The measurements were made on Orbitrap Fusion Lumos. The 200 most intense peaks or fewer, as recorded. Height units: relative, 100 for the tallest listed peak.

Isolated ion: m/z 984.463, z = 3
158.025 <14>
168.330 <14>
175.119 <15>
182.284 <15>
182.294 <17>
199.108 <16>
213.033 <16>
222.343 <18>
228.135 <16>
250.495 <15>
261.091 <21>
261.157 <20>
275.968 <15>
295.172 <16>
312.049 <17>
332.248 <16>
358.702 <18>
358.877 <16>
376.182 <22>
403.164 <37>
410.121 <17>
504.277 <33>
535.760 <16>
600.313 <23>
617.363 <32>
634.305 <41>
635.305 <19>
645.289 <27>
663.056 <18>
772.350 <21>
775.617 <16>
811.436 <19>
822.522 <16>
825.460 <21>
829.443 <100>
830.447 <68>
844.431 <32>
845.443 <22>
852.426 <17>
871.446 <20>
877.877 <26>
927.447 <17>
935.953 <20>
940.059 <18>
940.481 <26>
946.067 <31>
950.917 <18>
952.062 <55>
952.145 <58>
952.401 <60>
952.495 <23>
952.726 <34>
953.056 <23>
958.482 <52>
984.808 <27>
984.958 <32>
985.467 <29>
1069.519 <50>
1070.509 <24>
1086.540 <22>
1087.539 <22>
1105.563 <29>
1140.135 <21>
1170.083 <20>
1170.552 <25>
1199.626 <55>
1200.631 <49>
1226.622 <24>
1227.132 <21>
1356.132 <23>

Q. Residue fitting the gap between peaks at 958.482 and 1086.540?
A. The spacing of 128.058 matches glutamine (Q), whose residue mass is 128.059.

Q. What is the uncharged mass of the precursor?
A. Multiplying (m/z − 1.00728) by 3 gives a neutral mass of 2950.367 Da.

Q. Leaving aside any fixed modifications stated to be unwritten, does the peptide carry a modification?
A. Yes; phosphorylation on S11.

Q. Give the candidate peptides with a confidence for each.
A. AAMELEAKEQS[Phospho]QENILQEPDLKDNK, 99%

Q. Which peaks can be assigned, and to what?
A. 261.157: y2, 376.182: y3, 504.277: y4, 617.363: y5, 829.443: y7, 958.482: y8, 1086.540: y9, 1199.626: y10, 600.313: y10++, 403.164: b4, 645.289: b6, 844.431: b8, 811.436: y7-H2O, 940.481: y8-H2O, 1069.519: y9-NH3, 1170.552: b11-H3PO4, 228.135: NI internal, 261.091: ME internal, 830.447: y7 isotope, 845.443: b8 isotope, 1070.509: y9-NH3 isotope, 1087.539: y9 isotope, 1200.631: y10 isotope